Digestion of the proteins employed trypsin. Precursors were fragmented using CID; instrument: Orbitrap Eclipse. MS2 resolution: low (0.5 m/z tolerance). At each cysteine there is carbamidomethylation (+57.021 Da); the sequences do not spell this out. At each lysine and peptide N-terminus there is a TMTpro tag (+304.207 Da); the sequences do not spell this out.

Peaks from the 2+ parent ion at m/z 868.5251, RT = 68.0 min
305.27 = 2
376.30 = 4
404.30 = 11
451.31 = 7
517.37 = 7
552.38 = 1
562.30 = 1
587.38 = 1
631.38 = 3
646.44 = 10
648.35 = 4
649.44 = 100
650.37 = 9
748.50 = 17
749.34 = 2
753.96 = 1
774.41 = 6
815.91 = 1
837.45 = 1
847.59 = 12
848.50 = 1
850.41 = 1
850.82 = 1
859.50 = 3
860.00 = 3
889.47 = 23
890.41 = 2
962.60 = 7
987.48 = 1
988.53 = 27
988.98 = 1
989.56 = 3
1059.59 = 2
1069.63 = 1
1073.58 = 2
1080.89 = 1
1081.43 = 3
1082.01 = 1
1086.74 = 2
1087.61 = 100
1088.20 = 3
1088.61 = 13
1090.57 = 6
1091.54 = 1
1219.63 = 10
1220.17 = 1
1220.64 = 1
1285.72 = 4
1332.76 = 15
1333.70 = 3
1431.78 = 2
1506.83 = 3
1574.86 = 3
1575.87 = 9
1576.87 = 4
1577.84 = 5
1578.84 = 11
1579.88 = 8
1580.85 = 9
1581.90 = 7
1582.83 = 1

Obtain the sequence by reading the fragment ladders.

A precursor at m/z 868.5251 with charge 2+ means a neutral mass of 1735.036 Da.

y ladder as read from the C-terminus, with water plus a proton (19.018) as the base:
y1 451.31: +432.29 = K(+304.21)
y2 552.38: +101.07 = T
y3 649.44: +97.06 = P
y4 748.50: +99.06 = V
y5 847.59: +99.09 = V
y6 962.60: +115.01 = D
y7 1090.57: +127.97 = Q
y8 1219.63: +129.06 = E
y9 1332.76: +113.13 = L/I
Gap from the last y ion to MH+: 403.28 = V with the terminal +304.21

b ladder from the N-terminus, baseline proton = 1.007:
b1 404.30: +403.29 = V with the terminal +304.21
b2 517.37: +113.07 = L/I
b3 646.44: +129.07 = E
b4 774.41: +127.97 = Q
b5 889.47: +115.06 = D
b6 988.53: +99.06 = V
b7 1087.61: +99.08 = V
b9 1285.72: +198.11 = possibly P + T, or V + V (order not shown)
Remainder from the last b ion to MH+ minus water: 432.31 = K(+304.21)

The peptide assignment is VIEQDVVPTK, for which the calculated mass is 1735.038 Da. The masses do not tell L from I, so that choice is not read from the ladders.

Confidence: 99%
Peak annotations:
* 376.30 = a1
* 404.30 = b1
* 451.31 = y1
* 517.37 = b2
* 552.38 = y2
* 631.38 = y3-H2O
* 646.44 = b3
* 649.44 = y3
* 650.37 = y3 isotope
* 748.50 = y4
* 749.34 = y4 isotope
* 774.41 = b4
* 847.59 = y5
* 848.50 = y5 isotope
* 859.50 = precursor-H2O++
* 889.47 = b5
* 890.41 = b5 isotope
* 962.60 = y6
* 988.53 = b6
* 1059.59 = a7
* 1069.63 = b7-H2O
* 1073.58 = y7-NH3
* 1087.61 = b7
* 1090.57 = y7
* 1091.54 = y7 isotope
* 1219.63 = y8
* 1285.72 = b9
* 1332.76 = y9
* 1333.70 = y9 isotope